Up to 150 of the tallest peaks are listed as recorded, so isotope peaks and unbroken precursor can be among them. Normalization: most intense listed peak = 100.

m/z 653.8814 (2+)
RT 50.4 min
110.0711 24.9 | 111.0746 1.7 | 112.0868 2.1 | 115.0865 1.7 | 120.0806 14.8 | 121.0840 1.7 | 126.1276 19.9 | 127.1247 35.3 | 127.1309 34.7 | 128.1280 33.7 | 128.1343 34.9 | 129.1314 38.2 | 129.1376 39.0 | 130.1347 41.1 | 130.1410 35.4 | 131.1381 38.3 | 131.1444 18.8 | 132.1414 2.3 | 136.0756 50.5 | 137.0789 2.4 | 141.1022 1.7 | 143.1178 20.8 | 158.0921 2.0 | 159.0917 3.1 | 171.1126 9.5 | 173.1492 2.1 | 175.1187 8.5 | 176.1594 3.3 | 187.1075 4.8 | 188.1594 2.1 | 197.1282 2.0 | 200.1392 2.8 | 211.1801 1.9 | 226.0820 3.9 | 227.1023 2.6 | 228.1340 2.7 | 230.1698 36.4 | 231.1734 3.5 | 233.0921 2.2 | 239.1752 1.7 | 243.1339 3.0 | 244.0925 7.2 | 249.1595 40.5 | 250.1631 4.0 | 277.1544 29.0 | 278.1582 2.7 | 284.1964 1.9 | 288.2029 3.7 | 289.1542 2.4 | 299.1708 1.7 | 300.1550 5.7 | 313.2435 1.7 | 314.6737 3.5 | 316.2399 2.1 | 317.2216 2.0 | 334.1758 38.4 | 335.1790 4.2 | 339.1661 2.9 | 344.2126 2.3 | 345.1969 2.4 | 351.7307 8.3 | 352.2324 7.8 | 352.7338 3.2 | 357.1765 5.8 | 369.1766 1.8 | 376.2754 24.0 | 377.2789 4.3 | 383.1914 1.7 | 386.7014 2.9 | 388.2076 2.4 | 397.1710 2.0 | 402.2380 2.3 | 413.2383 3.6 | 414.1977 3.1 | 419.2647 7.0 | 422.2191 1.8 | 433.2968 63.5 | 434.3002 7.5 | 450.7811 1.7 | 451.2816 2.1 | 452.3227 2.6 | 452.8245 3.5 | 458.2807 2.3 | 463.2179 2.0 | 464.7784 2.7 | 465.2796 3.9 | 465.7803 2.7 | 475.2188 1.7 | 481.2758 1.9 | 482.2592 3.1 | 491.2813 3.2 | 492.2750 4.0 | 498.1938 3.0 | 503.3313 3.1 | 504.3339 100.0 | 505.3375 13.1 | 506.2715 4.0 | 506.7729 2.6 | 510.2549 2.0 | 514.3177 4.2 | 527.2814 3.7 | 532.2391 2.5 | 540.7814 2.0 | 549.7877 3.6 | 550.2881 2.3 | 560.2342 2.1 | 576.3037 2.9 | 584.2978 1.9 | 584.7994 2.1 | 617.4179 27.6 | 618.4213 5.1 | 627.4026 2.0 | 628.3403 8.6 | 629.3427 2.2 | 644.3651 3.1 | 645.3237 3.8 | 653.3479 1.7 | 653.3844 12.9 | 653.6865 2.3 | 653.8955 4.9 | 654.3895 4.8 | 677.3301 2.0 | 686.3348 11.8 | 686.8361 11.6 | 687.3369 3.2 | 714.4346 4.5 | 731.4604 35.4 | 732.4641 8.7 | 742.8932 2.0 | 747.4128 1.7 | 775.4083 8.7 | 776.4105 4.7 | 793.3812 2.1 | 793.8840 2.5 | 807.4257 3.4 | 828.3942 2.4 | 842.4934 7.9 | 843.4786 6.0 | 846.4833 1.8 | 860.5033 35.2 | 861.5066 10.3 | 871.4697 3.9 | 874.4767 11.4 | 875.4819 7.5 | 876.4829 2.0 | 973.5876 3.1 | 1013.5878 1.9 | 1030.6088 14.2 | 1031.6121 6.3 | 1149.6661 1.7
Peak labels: 126.1276 reporter, 127.1247 reporter, 127.1309 reporter, 128.1280 reporter, 128.1343 reporter, 129.1314 reporter, 129.1376 reporter, 130.1347 reporter, 130.1410 reporter, 131.1381 reporter, 131.1444 reporter, 132.1414 reporter iso1, 136.0756 Y immonium, 137.0789 Y immonium iso1, 143.1178 internal LG-28, 171.1126 internal LG, 200.1392 internal NL-28, 226.0820 internal EN-18, 228.1340 internal NL, 230.1698 tag ion, 231.1734 tag ion iso1, 243.1339 internal IE, 244.0925 internal EN, 249.1595 a2, 250.1631 a2 iso1, 277.1544 b2, 278.1582 b2 iso1, 284.1964 internal LGI, 299.1708 internal NLA, 300.1550 internal GIE, 334.1758 b3, 335.1790 b3 iso1, 339.1661 internal IEN-18, 357.1765 internal IEN, 376.2754 y1, 377.2789 y1 iso1, 413.2383 internal LGIE, 414.1977 internal GIEN, 433.2968 y2, 434.3002 y2 iso1, 504.3339 y3, 505.3375 y3 iso1, 576.3037 b5, 617.4179 y4, 618.4213 y4 iso1, 714.4346 y5-17, 731.4604 y5, 732.4641 y5 iso1, 842.4934 y6-18, 843.4786 y6-17, 860.5033 y6, 861.5066 y6 iso1, 973.5876 y7, 1013.5878 y8-17, 1030.6088 y8, 1031.6121 y8 iso1
Candidate: YLGIENLAGK[TMT6plex], near certain
Mods: a TMT 6/10/11-plex tag on K10
Elemental formula: C57[13C]4H100N13[15N]O17
Theoretical neutral mass: 1305.7495 Da
Precursor mass error: -1.0 ppm
Explained intensity: 75%
Organism: Mus musculus
Precursor neutral mass: 1305.748 Da
Residues the ladder does not order: Y1-L2

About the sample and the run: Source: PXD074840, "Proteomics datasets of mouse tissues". organism=Mus musculus. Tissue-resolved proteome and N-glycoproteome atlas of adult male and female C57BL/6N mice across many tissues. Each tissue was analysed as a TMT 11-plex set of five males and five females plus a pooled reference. Digested with trypsin. Instrument used: Orbitrap Exploris 240. Fragmentation used: HCD.